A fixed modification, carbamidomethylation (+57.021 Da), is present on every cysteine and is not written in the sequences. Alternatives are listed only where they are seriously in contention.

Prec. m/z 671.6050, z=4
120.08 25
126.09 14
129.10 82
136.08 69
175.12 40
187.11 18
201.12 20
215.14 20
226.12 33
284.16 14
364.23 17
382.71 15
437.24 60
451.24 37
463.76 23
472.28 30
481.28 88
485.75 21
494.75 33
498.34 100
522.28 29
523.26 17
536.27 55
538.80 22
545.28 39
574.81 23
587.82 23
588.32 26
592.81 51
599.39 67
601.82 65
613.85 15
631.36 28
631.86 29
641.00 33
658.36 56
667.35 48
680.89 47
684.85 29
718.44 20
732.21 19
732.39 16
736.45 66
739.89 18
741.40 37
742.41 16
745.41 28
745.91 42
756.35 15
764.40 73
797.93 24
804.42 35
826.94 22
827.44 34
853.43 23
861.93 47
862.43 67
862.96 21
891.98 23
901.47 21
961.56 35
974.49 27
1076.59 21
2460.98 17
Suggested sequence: DLRHLEHSTIIYEDPQHTPLLR
Confidence: 0.99
Mods: none
Formula: C119H187N35O36
Cleavages seen: 14 of 21
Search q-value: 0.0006
Source protein: DDB1- and CUL4-associated factor 7 (LOC113497522, A0A7E5VX35)
Species: Trichoplusia ni
Residues whose order the peaks leave open: D1-H4, L5-E6, P15-Q16, P19-L21
Fragment assignments: {"498.34": "y4", "481.28": "y8^2", "764.40": "b6", "136.08": "imm(Y)", "862.43": "b14^2 isotope", "599.39": "y5", "736.45": "y6", "601.82": "b10^2", "658.36": "b11^2", "536.27": "b9-18^2", "592.81": "b10-18^2", "667.35": "precursor-17^4", "861.93": "b14^2", "175.12": "y1", "545.28": "b9^2", "451.24": "b7^2", "741.40": "y12^2", "961.56": "y8", "804.42": "b13^2", "226.12": "int. PQ", "494.75": "b8^2", "472.28": "y8-18^2", "684.85": "y11^2", "522.28": "b4", "974.49": "b16^2", "797.93": "y13^2", "891.98": "y15^2", "538.80": "y9^2", "485.75": "b8-18^2", "901.47": "b7", "1076.59": "y9", "215.14": "int. TI", "718.44": "y6-18", "201.12": "a2", "739.89": "b12^2", "732.39": "y12-18^2", "382.71": "b6^2"}

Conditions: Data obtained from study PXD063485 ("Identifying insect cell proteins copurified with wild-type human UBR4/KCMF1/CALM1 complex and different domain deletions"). The sample derives from Trichoplusia ni. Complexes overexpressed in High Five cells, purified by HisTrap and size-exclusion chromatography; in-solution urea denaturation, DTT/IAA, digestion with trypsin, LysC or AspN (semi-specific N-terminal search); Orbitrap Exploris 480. The sample: strain: High Five cells; material: purified recombinant human UBR4/KCMF1/CALM1 complex with copurified insect proteins; extract: HisTrap affinity and size-exclusion purification. Protease for the digest: Asp-N. The fragmentation method was HCD, and the measurements were made on Orbitrap Exploris 480.